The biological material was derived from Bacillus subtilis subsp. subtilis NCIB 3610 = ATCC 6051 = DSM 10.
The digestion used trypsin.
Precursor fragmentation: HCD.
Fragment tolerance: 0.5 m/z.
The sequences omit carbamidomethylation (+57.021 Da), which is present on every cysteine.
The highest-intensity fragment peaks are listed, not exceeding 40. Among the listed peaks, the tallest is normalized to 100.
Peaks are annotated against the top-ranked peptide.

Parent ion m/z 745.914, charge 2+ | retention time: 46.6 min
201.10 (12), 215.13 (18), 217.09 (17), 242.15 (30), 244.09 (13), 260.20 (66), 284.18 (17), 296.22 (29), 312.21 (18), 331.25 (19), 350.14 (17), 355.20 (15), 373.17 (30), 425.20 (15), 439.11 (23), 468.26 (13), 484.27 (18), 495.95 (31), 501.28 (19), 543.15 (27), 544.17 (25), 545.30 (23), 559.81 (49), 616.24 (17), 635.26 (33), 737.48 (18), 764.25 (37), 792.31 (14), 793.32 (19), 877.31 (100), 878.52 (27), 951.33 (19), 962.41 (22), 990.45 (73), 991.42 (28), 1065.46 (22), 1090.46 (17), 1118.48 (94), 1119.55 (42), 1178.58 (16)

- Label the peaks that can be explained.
  260.20 -> y2 +LK, 373.17 -> y3 +L, 501.28 -> y4 +Q, 635.26 -> b5, 764.25 -> b6 +E, 877.31 -> b7 +L, 439.11 -> b7++, 990.45 -> b8 +I, 495.95 -> b8++, 1118.48 -> b9 +Q, 559.81 -> b9++, 616.24 -> b10++ +L, 242.15 -> y2-H2O, 355.20 -> y3-H2O, 484.27 -> y4-NH3, 217.09 -> b2-H2O, 962.41 -> a8, 1090.46 -> a9, 991.42 -> b8 M+1, 1119.55 -> b9 M+1

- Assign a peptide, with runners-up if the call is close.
  AYREDELIQLLK
Est. probability: 99%

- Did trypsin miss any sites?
  1; cleavage was missed after R3.

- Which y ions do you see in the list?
  y2, y3 and y4.